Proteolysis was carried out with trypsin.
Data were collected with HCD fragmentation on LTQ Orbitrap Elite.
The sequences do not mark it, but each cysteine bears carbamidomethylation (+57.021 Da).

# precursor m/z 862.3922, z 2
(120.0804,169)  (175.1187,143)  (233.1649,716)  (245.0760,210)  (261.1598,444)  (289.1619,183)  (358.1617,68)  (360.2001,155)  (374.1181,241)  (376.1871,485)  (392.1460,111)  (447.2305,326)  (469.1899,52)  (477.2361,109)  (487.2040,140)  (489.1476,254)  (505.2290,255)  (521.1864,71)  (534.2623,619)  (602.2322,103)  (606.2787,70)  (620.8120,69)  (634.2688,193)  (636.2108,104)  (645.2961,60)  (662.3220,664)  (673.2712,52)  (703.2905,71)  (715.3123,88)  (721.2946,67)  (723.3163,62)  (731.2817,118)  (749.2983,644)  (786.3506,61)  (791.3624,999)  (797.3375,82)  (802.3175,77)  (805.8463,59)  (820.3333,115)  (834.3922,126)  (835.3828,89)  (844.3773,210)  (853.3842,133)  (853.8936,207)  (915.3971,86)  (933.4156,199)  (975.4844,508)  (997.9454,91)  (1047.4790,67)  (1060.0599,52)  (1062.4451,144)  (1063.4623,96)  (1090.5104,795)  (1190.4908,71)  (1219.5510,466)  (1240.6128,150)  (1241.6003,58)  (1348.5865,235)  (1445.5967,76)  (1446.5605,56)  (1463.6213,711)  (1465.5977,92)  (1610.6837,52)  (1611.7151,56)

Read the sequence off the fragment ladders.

With a charge of 2+, the precursor at m/z 862.3922 amounts to 1722.770 Da as a neutral molecule.

The y ions, taken from the C-terminus, build up from water plus a proton (19.018):
y1 175.1187: +156.1009 = R
y2 289.1619: +114.0432 = N
y3 360.2001: +71.0382 = A
y4 447.2305: +87.0304 = S
y5 534.2623: +87.0318 = S
y6 662.3220: +128.0597 = Q
y7 791.3624: +129.0404 = E
y9 975.4844: +184.1220 = a gap, perhaps A + L/I
y10 1090.5104: +115.0260 = D
y11 1219.5510: +129.0406 = E
y12 1348.5865: +129.0355 = E
y13 1463.6213: +115.0348 = D
y14 1610.6837: +147.0624 = F
What remains between the final y ion and the whole peptide (MH+)? 113.09 = L/I

b ions in order from the N-terminus, measured from a proton (1.007):
b2 261.1598: +260.1525 = a gap, perhaps F + L/I
b3 376.1871: +115.0273 = D
b4 505.2290: +129.0419 = E
b5 634.2688: +129.0398 = E
b6 749.2983: +115.0295 = D
b8 933.4156: +184.1173 = a gap, perhaps A + L/I

From these steps alone: LFDEED(184.1173 Da)EQSSANR. Leu and Ile weigh the same, so both are written L.

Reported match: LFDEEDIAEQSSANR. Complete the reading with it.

184.1173 Da is IA, whose residues add up to 184.121.
Peptide mass: 1722.770 Da (calculated).

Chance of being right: 0.98
Peak identities: [(791.3624, "y7"), (1090.5104, "y10"), (233.1649, "a2"), (1463.6213, "y13"), (662.3220, "y6"), (749.2983, "b6"), (534.2623, "y5"), (975.4844, "y9"), (376.1871, "b3"), (1219.5510, "y11"), (261.1598, "b2"), (447.2305, "y4"), (505.2290, "b4"), (489.1476, "internal DEED"), (374.1181, "internal DEE"), (1348.5865, "y12"), (245.0760, "internal DE"), (844.3773, "b7-H2O"), (853.8936, "parent-H2O++ iso1"), (933.4156, "b8"), (634.2688, "b5"), (289.1619, "y2"), (120.0804, "Imm-F"), (360.2001, "y3"), (175.1187, "y1"), (487.2040, "internal EEDI"), (853.3842, "parent-H2O++"), (731.2817, "b6-H2O"), (392.1460, "internal FDE"), (477.2361, "a4"), (797.3375, "y14-NH3++"), (521.1864, "internal FDEE"), (606.2787, "a5"), (358.1617, "internal EDI"), (723.3163, "y13-H2O++"), (645.2961, "y6-NH3"), (805.8463, "y14++"), (1610.6837, "y14")]